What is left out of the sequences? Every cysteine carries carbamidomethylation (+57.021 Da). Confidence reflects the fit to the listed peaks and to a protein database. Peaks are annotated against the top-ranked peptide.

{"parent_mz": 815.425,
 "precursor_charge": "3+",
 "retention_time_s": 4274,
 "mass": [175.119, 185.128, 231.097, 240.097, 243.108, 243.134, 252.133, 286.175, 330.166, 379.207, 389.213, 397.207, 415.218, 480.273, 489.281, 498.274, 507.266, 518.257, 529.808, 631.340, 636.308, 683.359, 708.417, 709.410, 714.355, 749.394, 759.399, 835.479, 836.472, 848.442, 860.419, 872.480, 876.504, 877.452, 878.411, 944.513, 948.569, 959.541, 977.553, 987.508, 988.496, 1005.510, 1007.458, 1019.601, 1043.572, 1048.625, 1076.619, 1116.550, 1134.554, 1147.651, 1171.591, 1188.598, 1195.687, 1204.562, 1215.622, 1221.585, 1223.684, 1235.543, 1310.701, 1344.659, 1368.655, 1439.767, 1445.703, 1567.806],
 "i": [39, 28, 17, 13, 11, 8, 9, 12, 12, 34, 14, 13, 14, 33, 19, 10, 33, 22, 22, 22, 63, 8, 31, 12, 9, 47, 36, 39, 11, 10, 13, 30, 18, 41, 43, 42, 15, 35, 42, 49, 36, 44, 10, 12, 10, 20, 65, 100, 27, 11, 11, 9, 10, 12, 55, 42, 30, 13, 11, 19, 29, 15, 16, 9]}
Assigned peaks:
mz,ion
175.119,y1
243.108,b3
243.134,int(IE)
379.207,y3
480.273,b5-H2O
489.281,b10(2+)
498.274,b5
507.266,y4
529.808,b11-H2O(2+)
636.308,y5
708.417,b7
749.394,y6
848.442,b16(2+)
860.419,y7-NH3
876.504,b9
877.452,y7
959.541,b10-H2O
977.553,b10
987.508,y8-H2O
988.496,y8-NH3
1005.510,y8
1048.625,a11
1076.619,b11
1116.550,y9-H2O
1134.554,y9
1195.687,a12
1204.562,y10-NH3
1221.585,y10
1223.684,b12
1368.655,y11
1439.767,b14
1567.806,b15
Putative peptide: NGAVRPLPATVFSEQQIEQGFR, very strong
Share of listed intensity explained: 62%; Bonds covered: 15 of 21; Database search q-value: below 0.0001; From protein: Fatty acid synthase (100121447, A0A7M7GC03); Neutral mass: 2443.253 Da
Probably mixed in: LATEVEDLQLEVDR (2+), giving b2 185.128, b3 286.175, y3 389.213, b4 415.218, y4 518.257, y5 631.340, y6 759.399, y7 872.480, y10 1215.622, y11 1344.659, y12 1445.703

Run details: Taxonomy: Nasonia vitripennis. Proteolytic enzyme: trypsin. Instrument: Q Exactive HF.